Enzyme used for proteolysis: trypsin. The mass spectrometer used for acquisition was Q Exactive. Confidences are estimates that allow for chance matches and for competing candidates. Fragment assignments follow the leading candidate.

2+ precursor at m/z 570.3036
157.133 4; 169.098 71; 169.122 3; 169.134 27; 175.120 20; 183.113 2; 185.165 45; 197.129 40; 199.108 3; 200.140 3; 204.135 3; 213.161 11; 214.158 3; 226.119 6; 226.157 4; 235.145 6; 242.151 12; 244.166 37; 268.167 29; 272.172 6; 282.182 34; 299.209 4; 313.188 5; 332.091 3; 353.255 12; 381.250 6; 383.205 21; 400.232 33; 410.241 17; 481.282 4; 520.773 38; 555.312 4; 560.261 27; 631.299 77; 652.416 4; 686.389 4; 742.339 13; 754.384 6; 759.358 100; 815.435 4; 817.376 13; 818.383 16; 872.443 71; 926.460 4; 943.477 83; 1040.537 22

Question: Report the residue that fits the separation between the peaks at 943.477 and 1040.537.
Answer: The peaks are 97.060 apart, matching proline (P) with residue mass 97.053.

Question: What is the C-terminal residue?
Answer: Arginine, R.

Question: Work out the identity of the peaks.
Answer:
175.120	y1
400.232	y3
560.261	y4
631.299	y5
759.358	y6
872.443	y7
943.477	y8
1040.537	y9
520.773	y9++
197.129	b2
268.167	b3
381.250	b4
383.205	y3-NH3
742.339	y6-NH3
926.460	y8-NH3
169.134	a2
353.255	a4
169.098	internal PA
214.158	internal LQ-CO
226.119	internal PQ
242.151	internal LQ
282.182	internal PAL
313.188	internal ALQ
410.241	internal PALQ

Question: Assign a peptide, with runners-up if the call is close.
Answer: VPALQAC(cam)PQR (0.99)

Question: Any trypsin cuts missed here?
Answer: No, none.